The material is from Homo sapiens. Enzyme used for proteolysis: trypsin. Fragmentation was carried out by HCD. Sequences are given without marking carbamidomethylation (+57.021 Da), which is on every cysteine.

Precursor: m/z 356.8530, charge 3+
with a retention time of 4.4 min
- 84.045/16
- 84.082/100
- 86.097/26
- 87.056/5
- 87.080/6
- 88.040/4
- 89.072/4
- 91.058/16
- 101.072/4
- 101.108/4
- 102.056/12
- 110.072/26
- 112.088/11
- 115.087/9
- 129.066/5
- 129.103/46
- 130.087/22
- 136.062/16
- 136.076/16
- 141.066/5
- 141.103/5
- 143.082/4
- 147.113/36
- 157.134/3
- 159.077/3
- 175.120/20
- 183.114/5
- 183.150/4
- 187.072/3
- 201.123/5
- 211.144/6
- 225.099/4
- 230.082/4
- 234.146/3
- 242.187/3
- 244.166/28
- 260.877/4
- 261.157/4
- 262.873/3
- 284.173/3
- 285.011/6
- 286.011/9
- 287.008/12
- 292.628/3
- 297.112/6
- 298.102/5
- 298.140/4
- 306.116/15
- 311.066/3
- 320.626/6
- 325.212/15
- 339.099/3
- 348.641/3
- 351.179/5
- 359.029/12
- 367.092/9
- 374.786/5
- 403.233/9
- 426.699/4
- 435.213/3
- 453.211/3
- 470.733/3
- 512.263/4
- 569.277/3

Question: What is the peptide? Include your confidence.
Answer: KADLENHNK [99%]

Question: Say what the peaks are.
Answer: 84.045 = immonium E-H2O; 84.082 = immonium K-NH3; 86.097 = immonium L/I; 87.056 = immonium N; 88.040 = immonium D; 101.108 = a1; 102.056 = immonium E; 110.072 = immonium H; 129.103 = y1-H2O; 130.087 = y1-NH3; 147.113 = y1; 183.114 = b2-NH3; 261.157 = y2; 298.140 = b3-NH3; 351.179 = precursor-NH3+++; 426.699 = y7-NH3++; 435.213 = y7++; 453.211 = b8-NH3++; 470.733 = y8++; 512.263 = y4